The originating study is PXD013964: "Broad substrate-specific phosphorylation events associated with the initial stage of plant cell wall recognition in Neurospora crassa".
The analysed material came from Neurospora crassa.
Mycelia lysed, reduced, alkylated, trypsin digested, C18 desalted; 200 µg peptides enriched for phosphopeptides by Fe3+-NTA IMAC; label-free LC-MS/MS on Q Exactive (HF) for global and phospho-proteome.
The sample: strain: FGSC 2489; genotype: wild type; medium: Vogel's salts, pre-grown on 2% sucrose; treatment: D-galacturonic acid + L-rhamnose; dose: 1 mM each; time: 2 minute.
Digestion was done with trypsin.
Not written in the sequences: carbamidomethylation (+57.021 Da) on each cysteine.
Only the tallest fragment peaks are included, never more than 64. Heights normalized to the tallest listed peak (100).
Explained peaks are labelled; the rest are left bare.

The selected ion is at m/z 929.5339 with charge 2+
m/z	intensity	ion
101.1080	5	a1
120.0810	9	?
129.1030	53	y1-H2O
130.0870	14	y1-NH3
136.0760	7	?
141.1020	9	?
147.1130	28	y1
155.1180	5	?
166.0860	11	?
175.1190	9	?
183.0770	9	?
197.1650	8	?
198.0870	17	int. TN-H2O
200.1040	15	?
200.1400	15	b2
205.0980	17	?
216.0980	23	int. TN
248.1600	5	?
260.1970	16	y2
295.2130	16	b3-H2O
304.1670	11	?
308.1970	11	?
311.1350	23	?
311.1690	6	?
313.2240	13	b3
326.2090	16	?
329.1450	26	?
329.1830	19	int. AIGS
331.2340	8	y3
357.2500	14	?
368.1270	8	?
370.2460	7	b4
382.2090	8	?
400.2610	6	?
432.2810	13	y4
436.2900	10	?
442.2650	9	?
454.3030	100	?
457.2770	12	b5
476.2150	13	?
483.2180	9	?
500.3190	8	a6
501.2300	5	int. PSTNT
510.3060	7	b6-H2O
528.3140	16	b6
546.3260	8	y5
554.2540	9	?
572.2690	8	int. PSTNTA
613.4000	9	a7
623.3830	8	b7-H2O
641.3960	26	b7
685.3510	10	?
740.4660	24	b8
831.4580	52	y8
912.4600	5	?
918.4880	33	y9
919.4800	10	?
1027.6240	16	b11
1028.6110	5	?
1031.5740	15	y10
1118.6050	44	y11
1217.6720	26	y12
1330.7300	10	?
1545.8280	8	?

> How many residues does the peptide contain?
Its length is 19 residues.

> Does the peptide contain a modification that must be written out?
No, none.

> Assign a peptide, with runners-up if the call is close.
#1 KAIGSALVSLSPSTNTAIK: confident, 99%

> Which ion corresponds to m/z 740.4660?
That's b8 at m/z 740.4660, in other words the first 8 residues (KAIGSALV), charge 1+.